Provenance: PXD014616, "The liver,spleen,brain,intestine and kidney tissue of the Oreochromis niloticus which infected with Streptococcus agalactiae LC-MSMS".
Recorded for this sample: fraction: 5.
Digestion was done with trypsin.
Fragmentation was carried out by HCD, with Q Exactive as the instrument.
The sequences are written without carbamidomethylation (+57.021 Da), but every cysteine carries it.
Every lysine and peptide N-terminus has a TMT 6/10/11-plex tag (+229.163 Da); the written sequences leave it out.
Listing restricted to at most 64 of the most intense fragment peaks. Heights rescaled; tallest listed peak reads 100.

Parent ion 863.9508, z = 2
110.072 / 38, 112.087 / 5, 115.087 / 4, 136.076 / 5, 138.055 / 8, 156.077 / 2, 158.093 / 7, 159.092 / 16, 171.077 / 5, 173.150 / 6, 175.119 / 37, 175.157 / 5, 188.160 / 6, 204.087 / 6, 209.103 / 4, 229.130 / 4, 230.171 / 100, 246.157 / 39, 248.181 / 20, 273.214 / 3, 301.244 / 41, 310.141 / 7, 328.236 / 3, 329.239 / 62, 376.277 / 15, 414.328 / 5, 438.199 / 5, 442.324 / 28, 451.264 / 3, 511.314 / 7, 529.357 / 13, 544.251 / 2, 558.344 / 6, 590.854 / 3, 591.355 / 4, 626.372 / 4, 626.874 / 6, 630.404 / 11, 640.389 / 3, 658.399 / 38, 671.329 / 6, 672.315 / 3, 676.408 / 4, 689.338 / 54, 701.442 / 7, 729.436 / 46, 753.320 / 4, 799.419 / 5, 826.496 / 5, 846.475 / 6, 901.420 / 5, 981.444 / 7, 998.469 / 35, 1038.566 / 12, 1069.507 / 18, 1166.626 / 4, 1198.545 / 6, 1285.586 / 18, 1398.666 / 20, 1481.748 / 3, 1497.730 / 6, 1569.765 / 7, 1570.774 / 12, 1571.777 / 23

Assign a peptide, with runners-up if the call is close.
VISEAPPDQWEAR (0.99)

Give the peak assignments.
112.087 Imm-R-NH3 | 158.093 y1-NH3 | 159.092 Imm-W | 175.119 y1 | 229.130 y2-NH3 | 230.171 tag ion | 246.157 y2 | 301.244 a1 | 310.141 int PPD | 329.239 b1 | 414.328 a2 | 438.199 int PPDQ | 442.324 b2 | 529.357 b3 | 544.251 y4-NH3 | 630.404 a4 | 640.389 b4-H2O | 658.399 b4 | 671.329 y5-H2O | 672.315 y5-NH3 | 689.338 y5 | 701.442 a5 | 729.436 b5 | 753.320 int PPDQWE | 826.496 b6 | 901.420 y7 | 981.444 y8-NH3 | 998.469 y8 | 1038.566 b8 | 1069.507 y9 | 1166.626 b9 | 1198.545 y10 | 1285.586 y11 | 1398.666 y12 | 1481.748 b11

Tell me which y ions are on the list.
y1, y2, y5, y7, y8, y9, y10, y11 and y12.

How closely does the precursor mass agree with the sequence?
The deviation from the calculated m/z of 863.9517 is -1.1 ppm.